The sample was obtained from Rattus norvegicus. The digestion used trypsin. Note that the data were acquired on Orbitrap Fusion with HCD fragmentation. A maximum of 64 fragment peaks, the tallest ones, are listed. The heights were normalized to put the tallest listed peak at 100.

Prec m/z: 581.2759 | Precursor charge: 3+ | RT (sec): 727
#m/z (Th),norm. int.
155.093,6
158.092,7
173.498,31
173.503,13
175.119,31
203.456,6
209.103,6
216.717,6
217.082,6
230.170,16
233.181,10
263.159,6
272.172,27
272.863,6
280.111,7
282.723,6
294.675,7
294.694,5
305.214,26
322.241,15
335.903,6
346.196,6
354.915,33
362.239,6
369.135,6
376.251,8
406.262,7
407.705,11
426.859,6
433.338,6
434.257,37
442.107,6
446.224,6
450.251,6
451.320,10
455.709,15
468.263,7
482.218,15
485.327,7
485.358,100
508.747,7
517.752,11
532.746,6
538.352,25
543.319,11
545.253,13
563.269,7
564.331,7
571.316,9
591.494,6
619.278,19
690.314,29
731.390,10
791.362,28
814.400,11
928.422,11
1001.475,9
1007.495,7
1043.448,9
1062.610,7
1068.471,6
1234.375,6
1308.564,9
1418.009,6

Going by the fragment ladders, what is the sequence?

Precursor at m/z 581.2759 and 3+, hence neutral mass 1740.806 Da.

y ladder from the C-terminus, baseline water + proton = 19.018:
y1 175.119: +156.101 = R
y3 482.218: +307.099 = a gap consistent with C(+57.02) + F
y4 619.278: +137.060 = H
y5 690.314: +71.036 = A
y6 791.362: +101.048 = T
y7 928.422: +137.060 = H
y8 1043.448: +115.026 = D
y10 1308.564: +265.116 = a gap consistent with H + Q
Intact peptide (MH+) less the final y ion: 433.25 = E with the terminal +304.21

b series (read from the N-terminus; start 1.007, a proton):
b1 434.257: +433.250 = E with the terminal +304.21
b2 571.316: +137.059 = H
b4 814.400: +243.084 = a gap consistent with D + Q, or E + N, or G + W

From b 571.316, y 1043.448 and the neutral mass: 128.06 = Q

So far the sequence reads [+304.2071]-EHQDHTAH<307.099>R, with masses in place of the unread parts.

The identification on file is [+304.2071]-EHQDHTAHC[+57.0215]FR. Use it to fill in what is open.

- C[+57.0215]F: calculated 307.099, observed 307.099
Peptide mass: 1740.808 Da (calculated).

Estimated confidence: very strong, 99%
Ions assigned: 175.119: y1, 482.218: y3, 619.278: y4, 690.314: y5, 791.362: y6, 928.422: y7, 1043.448: y8, 1308.564: y10, 434.257: b1, 571.316: b2, 814.400: b4, 407.705: b4^2+, 158.092: y1-NH3, 455.709: y7-H2O^2+, 517.752: b6-H2O^2+, 406.262: a1, 543.319: a2, 369.135: int(AHC[+57.0215]), 305.214: intact tag